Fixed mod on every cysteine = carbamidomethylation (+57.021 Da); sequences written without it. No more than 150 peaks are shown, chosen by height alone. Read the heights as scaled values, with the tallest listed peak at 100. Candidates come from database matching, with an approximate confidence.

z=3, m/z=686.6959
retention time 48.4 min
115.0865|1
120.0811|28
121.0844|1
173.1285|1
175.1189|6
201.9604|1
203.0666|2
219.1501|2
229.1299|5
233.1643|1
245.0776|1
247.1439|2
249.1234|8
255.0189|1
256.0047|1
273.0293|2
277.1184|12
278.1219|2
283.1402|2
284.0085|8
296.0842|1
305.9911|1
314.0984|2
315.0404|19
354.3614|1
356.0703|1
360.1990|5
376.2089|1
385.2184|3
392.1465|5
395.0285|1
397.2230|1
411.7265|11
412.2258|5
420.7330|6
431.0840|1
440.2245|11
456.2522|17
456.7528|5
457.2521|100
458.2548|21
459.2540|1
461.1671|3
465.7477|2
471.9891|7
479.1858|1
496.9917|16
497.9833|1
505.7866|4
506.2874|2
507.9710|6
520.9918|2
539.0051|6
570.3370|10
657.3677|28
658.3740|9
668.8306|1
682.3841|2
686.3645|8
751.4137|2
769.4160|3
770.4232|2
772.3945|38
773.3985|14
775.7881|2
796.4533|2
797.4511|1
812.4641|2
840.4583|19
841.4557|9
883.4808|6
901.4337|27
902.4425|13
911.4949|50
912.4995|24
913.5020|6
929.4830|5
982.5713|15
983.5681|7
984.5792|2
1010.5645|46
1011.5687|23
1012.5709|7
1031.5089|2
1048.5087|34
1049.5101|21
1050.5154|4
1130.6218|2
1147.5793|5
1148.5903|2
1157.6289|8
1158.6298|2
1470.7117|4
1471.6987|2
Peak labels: 120.0811 = imm F, 121.0844 = imm F iso1, 175.1189 = y1, 203.0666 = int(DS), 219.1501 = int(VF-CO), 229.1299 = y4++, 245.0776 = int(ED), 247.1439 = int(VF), 249.1234 = int(FE-CO), 277.1184 = int(FE), 278.1219 = int(FE) iso1, 283.1402 = int(PGQ), 360.1990 = y3, 376.2089 = b7-H2O++, 385.2184 = b3, 392.1465 = int(FED), 411.7265 = b8-H2O++, 412.2258 = b8-H2O++ iso1, 420.7330 = b8++, 440.2245 = y4-NH3, 456.2522 = b9++, 456.7528 = b9++ iso1, 457.2521 = y4, 458.2548 = y4 iso1, 459.2540 = y4 iso2, 505.7866 = b10++, 506.2874 = b10++ iso1, 570.3370 = y5, 657.3677 = y6, 658.3740 = y6 iso1, 682.3841 = b6, 751.4137 = b7-H2O, 769.4160 = b7, 770.4232 = b7 iso1, 772.3945 = y7, 773.3985 = y7 iso1, 812.4641 = a8, 840.4583 = b8, 841.4557 = b8 iso1, 901.4337 = y8, 902.4425 = y8 iso1, 911.4949 = b9, 912.4995 = b9 iso1, 913.5020 = b9 iso2, 982.5713 = a10, 983.5681 = a10 iso1, 984.5792 = a10 iso2, 1010.5645 = b10, 1011.5687 = b10 iso1, 1012.5709 = b10 iso2, 1048.5087 = y9, 1049.5101 = y9 iso1, 1050.5154 = y9 iso2, 1147.5793 = y10, 1148.5903 = y10 iso1, 1157.6289 = b11, 1158.6298 = b11 iso1, 1470.7117 = b14-H2O
Best match: DLRPSLSAAVFEDSLPGQR
Estimated probability: 99%
Also possible: none close
Theoretical neutral mass: 2057.0542 Da | Intensity explained: 85% | Cleavages seen: 13 of 18 | Protein match: Proto-oncogene serine/threonine-protein kinase mos (MOS, P00540) | Location: 294-312 | Organism: Homo sapiens

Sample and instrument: Sample source (organism): Homo sapiens. Ions fragmented via HCD.